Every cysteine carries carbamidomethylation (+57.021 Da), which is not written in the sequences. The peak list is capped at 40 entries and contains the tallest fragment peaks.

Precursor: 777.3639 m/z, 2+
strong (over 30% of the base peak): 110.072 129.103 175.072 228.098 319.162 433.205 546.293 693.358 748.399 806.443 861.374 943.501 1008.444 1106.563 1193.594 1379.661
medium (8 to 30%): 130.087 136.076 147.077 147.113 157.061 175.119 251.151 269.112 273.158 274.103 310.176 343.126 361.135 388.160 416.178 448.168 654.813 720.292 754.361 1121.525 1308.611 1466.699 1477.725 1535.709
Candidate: SSADSYHLFINGS[Formyl]K
Probability: 0.90
Modifications: formylation on S13 | Precursor mass error: -1.6 ppm | Backbone bonds with an ion: 12 of 13 | Species: Sordaria macrospora
Matched peaks:
110.072 imm H
129.103 y1-H2O
130.087 y1-NH3
136.076 imm Y
147.077 a2
147.113 y1
157.061 b2-H2O
175.072 b2
228.098 b3-H2O
251.151 HL internal
274.103 SAD internal
319.162 y3
343.126 b4-H2O
361.135 b4
388.160 SYH internal
416.178 y4-NH3
433.205 y4
448.168 b5
546.293 y5
654.813 y11++
693.358 y6
806.443 y7
861.374 b8
943.501 y8
1008.444 b9
1106.563 y9
1121.525 b10
1193.594 y10
1379.661 y12
1466.699 y13

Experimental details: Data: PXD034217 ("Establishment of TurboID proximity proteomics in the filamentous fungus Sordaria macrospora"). The sample analysed here came from Sordaria macrospora. Sample details: material: mycelium; medium: Sordaria Westergaard's medium with 50 nM biotin and 40 mg/L arginine; time: 4 days growth; treatment: biotin boost 10 µM, 30 min; extract: biotin affinity purification (Strep-Tactin). Proteins were subjected to digestion with trypsin. Recorded on Q Exactive HF. Note that fragments of known charge are reported as if singly charged.